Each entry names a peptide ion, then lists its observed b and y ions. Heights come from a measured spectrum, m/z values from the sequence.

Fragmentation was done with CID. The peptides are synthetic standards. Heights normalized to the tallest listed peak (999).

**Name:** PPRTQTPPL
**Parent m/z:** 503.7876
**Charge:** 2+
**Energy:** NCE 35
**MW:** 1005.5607
|| mz || Relative intensity || Annotation ||
|| 195.113 || 20 || b2 ||
|| 229.155 || 290 || y2 ||
|| 326.207 || 999 || y3 ||
|| 341.188 || 40 || b6++ ||
|| 351.214 || 20 || b3 ||
|| 389.714 || 220 || b7++ ||
|| 427.255 || 40 || y4 ||
|| 438.240 || 140 || b8++ ||
|| 455.261 || 70 || y8++ ||
|| 580.320 || 90 || b5 ||
|| 681.368 || 549 || b6 ||
|| 778.421 || 20 || b7 ||
|| 812.462 || 20 || y7 ||
|| 909.515 || 120 || y8 ||

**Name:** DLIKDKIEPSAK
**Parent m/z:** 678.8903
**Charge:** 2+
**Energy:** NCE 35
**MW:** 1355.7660
|| mz || Relative intensity || Annotation ||
|| 218.150 || 40 || y2 ||
|| 229.118 || 150 || b2 ||
|| 305.182 || 60 || y3 ||
|| 342.202 || 90 || b3 ||
|| 357.213 || 40 || b6++ ||
|| 386.732 || 20 || y7++ ||
|| 402.235 || 849 || y4 ||
|| 444.245 || 30 || y8++ ||
|| 470.297 || 60 || b4 ||
|| 508.293 || 519 || y9++ ||
|| 526.803 || 20 || b9++ ||
|| 531.277 || 170 || y5 ||
|| 564.835 || 579 || y10++ ||
|| 570.319 || 40 || b10++ ||
|| 585.324 || 260 || b5 ||
|| 605.838 || 90 || b11++ ||
|| 621.377 || 500 || y11++ ||
|| 644.361 || 340 || y6 ||
|| 713.419 || 110 || b6 ||
|| 772.456 || 480 || y7 ||
|| 826.503 || 160 || b7 ||
|| 887.483 || 999 || y8 ||
|| 955.546 || 739 || b8 ||
|| 1015.578 || 539 || y9 ||
|| 1052.599 || 20 || b9 ||
|| 1128.662 || 70 || y10 ||
|| 1139.631 || 40 || b10 ||
|| 1210.668 || 110 || b11 ||

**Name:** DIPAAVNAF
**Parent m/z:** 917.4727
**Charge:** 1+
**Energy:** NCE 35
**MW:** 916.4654
|| mz || Relative intensity || Annotation ||
|| 397.208 || 10 || b4 ||
|| 450.235 || 30 || y4 ||
|| 468.245 || 90 || b5 ||
|| 521.272 || 30 || y5 ||
|| 567.314 || 260 || b6 ||
|| 681.357 || 100 || b7 ||
|| 689.362 || 999 || y7 ||
|| 752.394 || 509 || b8 ||
|| 802.446 || 10 || y8 ||

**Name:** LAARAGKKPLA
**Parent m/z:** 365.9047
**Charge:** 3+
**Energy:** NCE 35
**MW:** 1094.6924
|| mz || Relative intensity || Annotation ||
|| 185.128 || 50 || b2 ||
|| 300.192 || 10 || y3 ||
|| 342.724 || 40 || y7++ ||
|| 412.267 || 60 || b4 ||
|| 447.288 || 110 || b9++ ||
|| 456.293 || 829 || y9++ ||
|| 483.304 || 30 || b5 ||
|| 491.811 || 999 || y10++ ||
|| 503.830 || 70 || b10++ ||

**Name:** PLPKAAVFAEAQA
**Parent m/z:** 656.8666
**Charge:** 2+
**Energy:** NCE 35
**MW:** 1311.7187
|| mz || Relative intensity || Annotation ||
|| 211.144 || 70 || b2 ||
|| 218.114 || 60 || y2 ||
|| 289.151 || 60 || y3 ||
|| 289.687 || 20 || b6++ ||
|| 339.221 || 30 || b7++ ||
|| 412.755 || 30 || b8++ ||
|| 418.193 || 60 || y4 ||
|| 436.292 || 30 || b4 ||
|| 448.274 || 30 || b9++ ||
|| 489.230 || 90 || y5 ||
|| 503.272 || 30 || y10++ ||
|| 507.329 || 130 || b5 ||
|| 512.795 || 340 || b10++ ||
|| 548.313 || 579 || b11++ ||
|| 551.798 || 809 || y11++ ||
|| 578.366 || 160 || b6 ||
|| 608.340 || 50 || y12++ ||
|| 612.343 || 999 || b12++ ||
|| 636.299 || 310 || y6 ||
|| 677.434 || 350 || b7 ||
|| 735.367 || 80 || y7 ||
|| 806.404 || 10 || y8 ||
|| 824.503 || 260 || b8 ||
|| 877.441 || 50 || y9 ||
|| 895.540 || 260 || b9 ||
|| 1005.536 || 10 || y10 ||
|| 1024.583 || 280 || b10 ||
|| 1095.620 || 450 || b11 ||
|| 1102.589 || 260 || y11 ||